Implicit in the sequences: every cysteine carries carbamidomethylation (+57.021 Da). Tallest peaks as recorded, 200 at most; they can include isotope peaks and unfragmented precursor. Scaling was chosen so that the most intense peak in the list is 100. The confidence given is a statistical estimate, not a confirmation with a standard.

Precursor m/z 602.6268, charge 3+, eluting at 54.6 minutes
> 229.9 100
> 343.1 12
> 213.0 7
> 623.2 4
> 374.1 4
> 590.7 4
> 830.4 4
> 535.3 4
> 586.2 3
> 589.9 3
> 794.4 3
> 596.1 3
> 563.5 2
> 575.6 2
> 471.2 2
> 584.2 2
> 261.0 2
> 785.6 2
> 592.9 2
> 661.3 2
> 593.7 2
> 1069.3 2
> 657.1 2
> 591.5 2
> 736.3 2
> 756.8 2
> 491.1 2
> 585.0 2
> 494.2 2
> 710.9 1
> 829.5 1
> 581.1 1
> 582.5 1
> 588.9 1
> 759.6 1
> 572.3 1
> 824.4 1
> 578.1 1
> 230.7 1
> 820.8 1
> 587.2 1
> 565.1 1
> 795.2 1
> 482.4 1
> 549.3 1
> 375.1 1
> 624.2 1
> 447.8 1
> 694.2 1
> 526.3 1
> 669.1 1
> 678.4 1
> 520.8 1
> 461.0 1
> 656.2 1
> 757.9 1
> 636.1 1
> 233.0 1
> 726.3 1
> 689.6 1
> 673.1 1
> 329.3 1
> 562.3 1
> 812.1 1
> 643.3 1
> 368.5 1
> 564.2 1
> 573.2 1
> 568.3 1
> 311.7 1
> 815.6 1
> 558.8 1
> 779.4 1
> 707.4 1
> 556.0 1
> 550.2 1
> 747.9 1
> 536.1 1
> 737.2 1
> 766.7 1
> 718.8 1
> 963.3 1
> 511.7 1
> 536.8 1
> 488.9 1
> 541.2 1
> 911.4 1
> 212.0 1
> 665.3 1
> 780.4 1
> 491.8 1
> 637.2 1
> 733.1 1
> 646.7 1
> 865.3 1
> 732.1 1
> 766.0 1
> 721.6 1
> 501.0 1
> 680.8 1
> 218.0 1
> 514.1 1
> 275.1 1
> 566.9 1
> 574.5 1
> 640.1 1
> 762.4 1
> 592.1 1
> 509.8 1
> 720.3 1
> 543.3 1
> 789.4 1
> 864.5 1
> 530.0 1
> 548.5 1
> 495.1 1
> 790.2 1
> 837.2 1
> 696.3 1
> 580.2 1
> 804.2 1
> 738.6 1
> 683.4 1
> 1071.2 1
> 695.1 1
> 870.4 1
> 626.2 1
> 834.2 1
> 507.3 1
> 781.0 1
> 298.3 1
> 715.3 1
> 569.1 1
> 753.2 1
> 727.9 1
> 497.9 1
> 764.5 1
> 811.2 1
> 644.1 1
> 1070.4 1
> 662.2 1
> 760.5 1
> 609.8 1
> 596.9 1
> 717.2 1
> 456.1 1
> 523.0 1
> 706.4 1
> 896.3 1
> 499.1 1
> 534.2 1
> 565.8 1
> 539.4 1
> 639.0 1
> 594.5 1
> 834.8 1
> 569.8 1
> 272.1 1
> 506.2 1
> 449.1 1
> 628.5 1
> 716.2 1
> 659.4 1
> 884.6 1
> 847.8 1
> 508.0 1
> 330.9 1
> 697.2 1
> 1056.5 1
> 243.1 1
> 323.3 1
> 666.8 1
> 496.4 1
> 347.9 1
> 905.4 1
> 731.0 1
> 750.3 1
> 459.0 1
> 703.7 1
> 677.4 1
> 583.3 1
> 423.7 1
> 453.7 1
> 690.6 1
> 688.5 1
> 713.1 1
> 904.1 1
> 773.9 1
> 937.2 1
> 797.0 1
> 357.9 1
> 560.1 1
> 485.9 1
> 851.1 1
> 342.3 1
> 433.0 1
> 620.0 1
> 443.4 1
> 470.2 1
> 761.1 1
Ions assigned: 374.1 [y4] | 661.3 [y7 +AES] | 794.4 [b15^2] | 375.1 [y4 13C] | 662.2 [y7 13C]
Peptide: HVSIQEAESYAESVGAK picked at isotope +1 80%
Observed mass: 1804.859 Da (M+1 peak)

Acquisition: Peptides were generated by digestion with trypsin. Ions fragmented via CID. The fragment scans are low resolution (about ±0.5 m/z).